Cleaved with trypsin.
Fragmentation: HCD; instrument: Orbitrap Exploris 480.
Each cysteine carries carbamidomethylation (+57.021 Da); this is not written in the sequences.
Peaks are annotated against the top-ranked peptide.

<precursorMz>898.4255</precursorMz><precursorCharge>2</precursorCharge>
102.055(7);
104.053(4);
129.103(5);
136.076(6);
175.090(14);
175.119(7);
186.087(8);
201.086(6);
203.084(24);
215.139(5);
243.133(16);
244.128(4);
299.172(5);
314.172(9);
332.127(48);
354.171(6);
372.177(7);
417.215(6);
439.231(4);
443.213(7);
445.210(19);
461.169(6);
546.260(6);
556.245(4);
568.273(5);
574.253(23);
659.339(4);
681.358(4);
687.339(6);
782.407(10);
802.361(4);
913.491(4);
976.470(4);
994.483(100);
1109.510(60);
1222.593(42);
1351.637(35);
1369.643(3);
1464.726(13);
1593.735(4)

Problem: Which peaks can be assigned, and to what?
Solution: 994.483 -> y8, 1109.510 -> y9, 332.127 -> b3, 1222.593 -> y10, 1351.637 -> y11, 203.084 -> b2, 574.253 -> b5, 445.210 -> b4, 243.133 -> int(EL), 175.090 -> a2, 1464.726 -> y12, 782.407 -> y6, 314.172 -> int(AEL), 372.177 -> int(ELE), 175.119 -> y1, 102.055 -> immonium E, 443.213 -> int(AELE), 201.086 -> int(AE), 687.339 -> b6, 136.076 -> immonium Y, 417.215 -> a4, 546.260 -> y9-H2O 2+, 215.139 -> int(TL), 568.273 -> y4, 104.053 -> immonium M, 802.361 -> b7, 681.358 -> y5, 439.231 -> y3, 659.339 -> a6, 976.470 -> y8-H2O, 556.245 -> b5-H2O

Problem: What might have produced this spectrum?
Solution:
#1 MAELEIDPDTLETYR | 99%